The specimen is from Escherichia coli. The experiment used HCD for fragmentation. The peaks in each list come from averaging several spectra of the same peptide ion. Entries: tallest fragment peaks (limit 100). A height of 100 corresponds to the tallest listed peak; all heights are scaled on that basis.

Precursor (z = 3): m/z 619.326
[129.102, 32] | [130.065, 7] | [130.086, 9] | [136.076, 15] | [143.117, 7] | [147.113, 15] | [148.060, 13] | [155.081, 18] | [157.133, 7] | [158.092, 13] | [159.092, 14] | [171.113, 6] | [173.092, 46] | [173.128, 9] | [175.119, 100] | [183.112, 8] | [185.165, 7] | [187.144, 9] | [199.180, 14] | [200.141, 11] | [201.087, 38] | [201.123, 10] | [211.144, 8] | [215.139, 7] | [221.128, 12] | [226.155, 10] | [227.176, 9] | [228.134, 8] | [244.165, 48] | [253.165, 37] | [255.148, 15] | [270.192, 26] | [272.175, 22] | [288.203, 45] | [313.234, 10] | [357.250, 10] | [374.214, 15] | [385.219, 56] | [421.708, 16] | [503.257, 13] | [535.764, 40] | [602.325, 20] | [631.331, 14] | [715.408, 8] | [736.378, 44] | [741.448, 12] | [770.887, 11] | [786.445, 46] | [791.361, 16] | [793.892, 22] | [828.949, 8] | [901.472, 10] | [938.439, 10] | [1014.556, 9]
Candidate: LRN(deam)GERDIDALVEQAR (confident, 99%)
Mods: deamidation on N3
Monoisotopic mass: 1854.9548 Da
Matched intensity: 45%
Bond coverage: 10 of 15
Protein's organism: Escherichia coli
Ion assignments: [(175.119, "y1"), (385.219, "b3"), (786.445, "y7"), (736.378, "y13^2"), (535.764, "b9^2"), (253.165, "b2-NH3"), (270.192, "b2"), (793.892, "y14^2"), (602.325, "y5"), (421.708, "b7^2"), (374.214, "y3"), (158.092, "y1-NH3"), (503.257, "y4"), (901.472, "y8"), (1014.556, "y9"), (715.408, "y6")]